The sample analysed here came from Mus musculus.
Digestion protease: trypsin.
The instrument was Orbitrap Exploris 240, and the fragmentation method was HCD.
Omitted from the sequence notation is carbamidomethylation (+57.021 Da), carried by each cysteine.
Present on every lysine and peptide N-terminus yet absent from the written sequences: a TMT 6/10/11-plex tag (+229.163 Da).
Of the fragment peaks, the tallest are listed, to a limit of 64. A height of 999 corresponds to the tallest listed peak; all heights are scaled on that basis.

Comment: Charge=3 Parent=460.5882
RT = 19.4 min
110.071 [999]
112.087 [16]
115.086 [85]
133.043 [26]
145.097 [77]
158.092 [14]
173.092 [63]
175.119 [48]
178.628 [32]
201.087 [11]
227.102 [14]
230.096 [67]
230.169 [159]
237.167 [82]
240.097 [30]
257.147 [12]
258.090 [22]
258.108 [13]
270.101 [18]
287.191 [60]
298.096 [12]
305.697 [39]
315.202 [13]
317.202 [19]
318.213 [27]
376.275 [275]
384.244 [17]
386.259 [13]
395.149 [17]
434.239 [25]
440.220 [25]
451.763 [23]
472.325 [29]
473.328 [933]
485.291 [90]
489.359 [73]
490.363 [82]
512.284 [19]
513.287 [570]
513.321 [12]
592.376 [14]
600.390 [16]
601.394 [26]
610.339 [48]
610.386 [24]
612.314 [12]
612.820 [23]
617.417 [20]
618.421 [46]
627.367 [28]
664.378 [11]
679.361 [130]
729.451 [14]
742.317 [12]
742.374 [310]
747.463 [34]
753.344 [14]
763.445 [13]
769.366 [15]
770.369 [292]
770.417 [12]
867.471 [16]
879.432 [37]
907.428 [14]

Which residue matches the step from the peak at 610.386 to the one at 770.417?
The gap amounts to 160.031; the matching residue is cysteine (C) with carbamidomethylation at residue mass 160.031.

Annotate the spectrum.
110.07 → immonium H
133.04 → immonium C(cam)
227.10 → int PE
230.10 → int PC-28
230.17 → intact tag
237.17 → y2^2
258.09 → int PC
270.10 → int CH-28
287.19 → b1
298.10 → int CH
305.70 → y3^2
376.28 → y1
384.24 → b2
395.15 → int PCH
434.24 → y5^2
473.33 → y2
485.29 → a3
513.29 → b3
592.38 → y3-18
610.34 → b4
610.39 → y3
742.37 → a5
770.37 → b5
770.42 → y4
867.47 → y5
879.43 → a6
907.43 → b6

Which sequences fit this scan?
GPEPCHPK
How sure: 99%

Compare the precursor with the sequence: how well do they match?
Calculation gives m/z 460.5884, hence an error of -0.4 ppm.

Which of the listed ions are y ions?
y1, y2, y3, y4 and y5.

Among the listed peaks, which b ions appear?
b1, b2, b3, b4, b5 and b6.

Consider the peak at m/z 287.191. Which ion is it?
m/z 287.191 corresponds to b1, i.e. the first residue (G), charge 1+.